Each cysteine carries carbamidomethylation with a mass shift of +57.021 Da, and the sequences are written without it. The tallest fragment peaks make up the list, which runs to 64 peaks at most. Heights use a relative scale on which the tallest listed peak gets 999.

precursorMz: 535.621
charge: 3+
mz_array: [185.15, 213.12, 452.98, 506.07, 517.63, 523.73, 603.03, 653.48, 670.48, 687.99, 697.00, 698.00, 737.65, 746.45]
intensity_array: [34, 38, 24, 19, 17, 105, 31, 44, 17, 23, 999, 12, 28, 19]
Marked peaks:
603.03	y11++
653.48	y12++ +T
697.00	y13++ +S
213.12	b2 +LV
687.99	y13-H2O++
185.15	a2
Top hit: LVSTSEGVITDKEAR (90%)
Monoisotopic mass: 1603.8417 Da | Source protein: Small ribosomal subunit protein uS8 (rpsH, A6QJ78) | Location: 105-119 | Protein's organism: Staphylococcus aureus | Neutral mass: 1603.841 Da | Cleavage: one end was not made by the enzyme | Residues whose order the peaks leave open: L1-V2, S5-R15

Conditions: The sample is from Staphylococcus aureus subsp. aureus str. Newman. The sample: strain: Newman; material: cells; medium: chemically defined medium without methionine; treatment: methionine addition after methionine deprivation; dose: 10 mM methionine. Proteins were cut into peptides with trypsin. The fragment scans are low resolution (about ±0.5 m/z).